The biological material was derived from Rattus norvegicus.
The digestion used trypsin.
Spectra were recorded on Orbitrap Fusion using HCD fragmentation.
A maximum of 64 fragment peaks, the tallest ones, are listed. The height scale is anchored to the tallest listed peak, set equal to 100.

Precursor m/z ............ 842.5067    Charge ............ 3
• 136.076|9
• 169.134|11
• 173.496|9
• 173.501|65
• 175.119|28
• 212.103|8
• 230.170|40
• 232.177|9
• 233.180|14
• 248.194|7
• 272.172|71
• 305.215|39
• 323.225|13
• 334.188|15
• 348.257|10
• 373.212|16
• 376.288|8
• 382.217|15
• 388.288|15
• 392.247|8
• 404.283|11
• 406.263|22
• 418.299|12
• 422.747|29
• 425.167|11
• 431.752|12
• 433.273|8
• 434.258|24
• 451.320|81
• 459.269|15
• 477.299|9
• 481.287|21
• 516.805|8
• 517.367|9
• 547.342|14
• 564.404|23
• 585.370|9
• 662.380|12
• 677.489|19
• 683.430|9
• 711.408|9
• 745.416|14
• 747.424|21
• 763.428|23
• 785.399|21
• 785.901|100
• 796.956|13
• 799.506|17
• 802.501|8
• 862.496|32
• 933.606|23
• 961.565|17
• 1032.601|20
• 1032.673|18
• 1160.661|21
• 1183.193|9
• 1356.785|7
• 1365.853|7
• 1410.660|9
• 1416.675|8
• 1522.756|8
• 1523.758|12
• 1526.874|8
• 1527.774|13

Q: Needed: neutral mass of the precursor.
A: 2524.498 Da, obtained as 3 × (m/z − 1.00728).

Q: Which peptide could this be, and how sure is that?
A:
1. [+304.2071]-TAGQTVVAQPVHVQQLLK[+304.2071] (prob. 0.99)

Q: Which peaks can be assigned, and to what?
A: tag ion at 305.215, PVH internal at 334.188, b1 at 406.263, y1 at 451.320, b2 at 477.299, y2 at 564.404, y7^2+ at 585.370, b4 at 662.380, y3 at 677.489, y9^2+ at 683.430, b5-18 at 745.416, b12^2+ at 747.424, b5 at 763.428, b13^2+ at 796.956, b6 at 862.496, y5 at 933.606, b7 at 961.565, b8 at 1032.601, y6 at 1032.673, b9 at 1160.661, b11 at 1356.785, y9 at 1365.853

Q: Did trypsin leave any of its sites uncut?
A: No missed cleavages.

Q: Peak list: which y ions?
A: y1, y2, y3, y5, y6, y7 and y9.